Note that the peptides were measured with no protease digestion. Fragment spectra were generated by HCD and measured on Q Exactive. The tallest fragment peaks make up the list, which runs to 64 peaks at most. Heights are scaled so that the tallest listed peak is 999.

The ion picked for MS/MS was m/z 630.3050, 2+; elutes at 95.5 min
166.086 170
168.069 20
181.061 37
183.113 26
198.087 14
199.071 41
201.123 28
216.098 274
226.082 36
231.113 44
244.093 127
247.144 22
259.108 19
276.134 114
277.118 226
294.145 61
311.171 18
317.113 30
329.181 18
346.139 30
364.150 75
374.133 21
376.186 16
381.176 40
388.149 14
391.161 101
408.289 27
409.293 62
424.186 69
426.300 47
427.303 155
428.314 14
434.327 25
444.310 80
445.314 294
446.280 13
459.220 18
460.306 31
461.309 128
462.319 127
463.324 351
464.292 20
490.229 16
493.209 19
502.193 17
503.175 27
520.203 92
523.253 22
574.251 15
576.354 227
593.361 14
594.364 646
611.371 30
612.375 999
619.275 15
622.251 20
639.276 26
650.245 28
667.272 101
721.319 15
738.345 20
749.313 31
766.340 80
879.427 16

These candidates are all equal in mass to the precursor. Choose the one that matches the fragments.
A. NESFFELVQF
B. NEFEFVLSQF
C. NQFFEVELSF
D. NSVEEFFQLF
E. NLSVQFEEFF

B. Count the b and y ions that match: 3 for A, 9 for B, 1 for C, 1 for D and 1 for E.

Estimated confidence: probable, 90%
Peak identities: 216.098 a2, 277.118 y2-17, 166.086 y1, 244.093 b2, 276.134 y2-18, 667.272 b5, 391.161 b3, 520.203 b4, 766.340 b6, 364.150 y3-17, 424.186 internal-FEF, 294.145 y2, 381.176 y3, 226.082 b2-18, 749.313 b6-17, 650.245 b5-17, 503.175 b4-17, 639.276 a5, 523.253 internal-FEFV, 374.133 b3-17, 738.345 a6, 329.181 internal-LSQ, 311.171 internal-LSQ-18, 502.193 b4-18, 376.186 internal-EFV, 879.427 b7